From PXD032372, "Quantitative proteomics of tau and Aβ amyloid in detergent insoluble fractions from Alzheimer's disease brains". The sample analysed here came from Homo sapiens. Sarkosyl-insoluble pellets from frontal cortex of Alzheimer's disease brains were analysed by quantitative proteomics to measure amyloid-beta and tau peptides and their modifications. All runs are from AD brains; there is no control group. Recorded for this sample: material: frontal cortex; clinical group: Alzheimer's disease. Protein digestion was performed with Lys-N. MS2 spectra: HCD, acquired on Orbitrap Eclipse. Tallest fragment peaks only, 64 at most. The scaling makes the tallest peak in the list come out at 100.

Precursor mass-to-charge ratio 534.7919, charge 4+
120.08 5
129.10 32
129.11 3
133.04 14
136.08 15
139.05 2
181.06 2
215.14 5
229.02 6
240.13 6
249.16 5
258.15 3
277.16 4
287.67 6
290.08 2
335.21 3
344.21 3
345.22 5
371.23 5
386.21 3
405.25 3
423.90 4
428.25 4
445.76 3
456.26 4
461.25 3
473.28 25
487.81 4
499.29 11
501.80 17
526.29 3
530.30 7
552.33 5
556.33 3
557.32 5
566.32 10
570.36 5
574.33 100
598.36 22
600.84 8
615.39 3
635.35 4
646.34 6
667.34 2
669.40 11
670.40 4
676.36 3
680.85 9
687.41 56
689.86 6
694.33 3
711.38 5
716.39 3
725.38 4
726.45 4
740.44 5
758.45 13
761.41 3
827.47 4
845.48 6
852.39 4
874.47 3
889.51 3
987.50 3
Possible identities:
1. KEIGAVKYLEC[Carbamidomethyl]SALTQRGL | secure
PTMs: carbamidomethylation on C11
Elemental formula: C93H158N26O29S
Error: -1.1 ppm
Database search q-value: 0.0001
Measured neutral mass: 2135.138 Da
Residues the ladder does not order: K1-E2, R17-L19
Fragment matches: 345.22 -> y(3), 473.28 -> y(4), 574.33 -> y(5), 287.67 -> y(5) 2+, 687.41 -> y(6), 344.21 -> y(6) 2+, 758.45 -> y(7), 845.48 -> y(8), 258.15 -> b(2), 371.23 -> b(3), 428.25 -> b(4), 499.29 -> b(5), 598.36 -> b(6), 726.45 -> b(7), 889.51 -> b(8), 501.80 -> b(9) 2+, 566.32 -> b(10) 2+, 646.34 -> b(11) 2+, 689.86 -> b(12) 2+, 725.38 -> b(13) 2+, 456.26 -> y(4)-NH3, 669.40 -> y(6)-H2O, 335.21 -> y(6)-H2O 2+, 740.44 -> y(7)-H2O, 827.47 -> y(8)-H2O, 987.50 -> y(9)-H2O, 874.47 -> y(16)-H2O 2+, 240.13 -> b(2)-H2O, 680.85 -> b(12)-H2O 2+, 570.36 -> a(6), 215.14 -> LT internal, 249.16 -> YL-CO internal, 277.16 -> YL internal, 290.08 -> EC[Carbamidomethyl] internal, 386.21 -> TQR internal, 405.25 -> KYL internal, 129.11 -> immonium R, 133.04 -> immonium C(cam), 136.08 -> immonium Y